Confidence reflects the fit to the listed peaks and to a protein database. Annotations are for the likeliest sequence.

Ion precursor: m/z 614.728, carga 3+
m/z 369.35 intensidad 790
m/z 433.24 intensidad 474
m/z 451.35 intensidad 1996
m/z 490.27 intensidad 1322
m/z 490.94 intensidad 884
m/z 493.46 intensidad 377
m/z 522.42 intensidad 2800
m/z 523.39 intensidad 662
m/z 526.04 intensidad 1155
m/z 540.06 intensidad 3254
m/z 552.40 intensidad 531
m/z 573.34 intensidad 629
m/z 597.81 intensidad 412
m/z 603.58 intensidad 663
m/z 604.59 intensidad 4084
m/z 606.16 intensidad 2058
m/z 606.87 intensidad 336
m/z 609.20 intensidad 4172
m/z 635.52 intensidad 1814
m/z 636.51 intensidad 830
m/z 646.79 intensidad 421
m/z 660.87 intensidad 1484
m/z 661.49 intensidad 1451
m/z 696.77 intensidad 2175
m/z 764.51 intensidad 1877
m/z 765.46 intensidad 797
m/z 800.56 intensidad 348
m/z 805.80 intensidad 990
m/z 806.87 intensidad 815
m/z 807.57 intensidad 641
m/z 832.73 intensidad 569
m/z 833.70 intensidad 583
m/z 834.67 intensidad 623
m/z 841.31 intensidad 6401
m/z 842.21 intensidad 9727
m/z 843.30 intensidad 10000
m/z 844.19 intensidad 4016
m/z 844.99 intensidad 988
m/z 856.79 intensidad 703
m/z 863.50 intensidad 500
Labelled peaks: precursor-H2O 3+ = 609.20, b5 2+ = 604.59, b4 2+ = 540.06, y2 = 522.42, b7 2+ = 696.77, y1 = 451.35, y4 = 764.51, y3 = 635.52, b6 2+ = 660.87, b3 2+ = 490.27, y3 isotope = 636.51, y4 isotope = 765.46, b1 2+ = 369.35, y2 isotope = 523.39, y5 = 863.50
Best match: (tmtpro)-K(tmtpro)QNVELAK(tmtpro) (0.99)
Mods: a TMTpro tag on the N-terminus, a TMTpro tag on K1 and a TMTpro tag on K8
Formula: C64[13C]21H147N15[15N]6O22
Monoisotopic mass: 1841.1556 Da
Backbone bonds with an ion: 6 of 7
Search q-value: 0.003
Protein match: Large ribosomal subunit protein uL4 (RpL4, P09180)
Order taken from the database: Q2-N3

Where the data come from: Source organism: Drosophila melanogaster. Recorded for this sample: material: larval brain; extract: streptavidin pull-down of biotinylated proteins. Proteolysis was carried out with trypsin. The spectra come from Orbitrap Fusion Lumos, and fragmentation was by CID. Expect fragment mass errors of up to 0.5 m/z.